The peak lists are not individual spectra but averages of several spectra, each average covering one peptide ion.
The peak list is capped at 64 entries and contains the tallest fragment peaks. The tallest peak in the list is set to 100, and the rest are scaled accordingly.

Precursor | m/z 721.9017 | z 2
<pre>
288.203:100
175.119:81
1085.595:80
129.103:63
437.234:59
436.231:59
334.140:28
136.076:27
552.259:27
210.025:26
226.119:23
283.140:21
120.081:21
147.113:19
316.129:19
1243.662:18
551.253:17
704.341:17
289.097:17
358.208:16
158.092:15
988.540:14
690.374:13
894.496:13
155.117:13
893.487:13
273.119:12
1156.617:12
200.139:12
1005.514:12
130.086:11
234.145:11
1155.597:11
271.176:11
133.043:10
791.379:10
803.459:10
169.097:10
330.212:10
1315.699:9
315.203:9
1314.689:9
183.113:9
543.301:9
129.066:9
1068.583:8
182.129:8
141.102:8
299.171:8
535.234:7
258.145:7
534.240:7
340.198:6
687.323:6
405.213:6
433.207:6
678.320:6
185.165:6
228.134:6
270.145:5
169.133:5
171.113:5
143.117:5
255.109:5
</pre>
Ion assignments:
* 141.102 = internal AP-CO
* 158.092 = y1-NH3
* 169.097 = internal AP
* 175.119 = y1
* 182.129 = b2-H2O
* 183.113 = b2-NH3
* 200.139 = b2
* 226.119 = internal APG
* 270.145 = b3-NH3
* 271.176 = y2-NH3
* 283.140 = internal PGQ
* 288.203 = y2
* 299.171 = internal GQI
* 330.212 = a4
* 340.198 = b4-H2O
* 358.208 = b4
* 543.301 = y10^2
* 690.374 = y6
* 803.459 = y7
* 988.540 = y9
* 1085.595 = y10
* 1155.597 = b12
* 1156.617 = y11
* 1243.662 = y12
* 1314.689 = y13
* 1315.699 = y13 isotope
Leading candidate: KASAPGQISVTDLR
Assignment confidence: almost certain, 99%
Other possibilities: none in contention
PTMs: none | Formula: C61H107N19O21 | Bonds covered: 9 of 13 | Residues whose order the peaks leave open: G6-Q7, S9-D12

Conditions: The sample under study is from Escherichia coli. Peptide fragmentation: HCD.